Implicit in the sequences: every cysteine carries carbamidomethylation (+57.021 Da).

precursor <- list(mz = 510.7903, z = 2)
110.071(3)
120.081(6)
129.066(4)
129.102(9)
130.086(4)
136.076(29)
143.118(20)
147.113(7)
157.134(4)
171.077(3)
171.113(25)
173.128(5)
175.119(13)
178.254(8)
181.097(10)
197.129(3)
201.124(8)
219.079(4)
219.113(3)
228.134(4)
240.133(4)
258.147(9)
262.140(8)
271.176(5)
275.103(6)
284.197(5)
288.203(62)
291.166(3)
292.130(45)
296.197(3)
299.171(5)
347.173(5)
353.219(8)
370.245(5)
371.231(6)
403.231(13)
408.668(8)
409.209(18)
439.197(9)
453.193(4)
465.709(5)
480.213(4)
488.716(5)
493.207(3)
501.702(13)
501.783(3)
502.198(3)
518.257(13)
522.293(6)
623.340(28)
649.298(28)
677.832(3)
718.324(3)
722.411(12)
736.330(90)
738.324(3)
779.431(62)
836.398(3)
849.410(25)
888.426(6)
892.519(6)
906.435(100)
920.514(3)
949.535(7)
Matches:
  AGLGVTIFDK [0.99]
Modified residues: none | Formula: C47H77N11O14 | Theoretical neutral mass: 1019.5651 Da | Precursor error: +0.9 ppm | Bond coverage: 9 of 9 | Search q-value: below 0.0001 | Observed mass: 1019.566 Da | Order taken from the database: none
Annotation: 779.431 is y7 | 623.340 is y5 | 409.209 is y3 | 722.411 is y6 | 258.147 is int(GVT) | 129.102 is y1-H2O | 262.140 is y2 | 147.113 is y1 | 949.535 is y9 | 522.293 is y4 | 892.519 is y8 | 120.081 is imm. F | 299.171 is b4 | 271.176 is a4 | 130.086 is y1-NH3 | 129.066 is b2 | 240.133 is int(GVT-H2O) | 228.134 is int(GLG) | 501.783 is precursor-H2O++
Likely interfering peptide: IGLSMDDLR, 2+, precursor 510.26. Ions: 171.113 is b2 | 175.119 is y1 | 284.197 is b3 | 288.203 is y2 | 371.231 is b4 | 403.231 is y3 | 518.257 is y4 | 649.298 is y5 | 736.330 is y6 | 849.410 is y7 | 906.435 is y8

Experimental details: The biological source of the sample is Moorella thermoacetica ATCC 39073. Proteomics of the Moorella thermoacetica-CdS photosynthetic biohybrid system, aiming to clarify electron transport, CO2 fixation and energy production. The sample: strain: ATCC 39073. The digest was prepared with trypsin. Fragmentation by HCD; spectra measured on Orbitrap Fusion Lumos.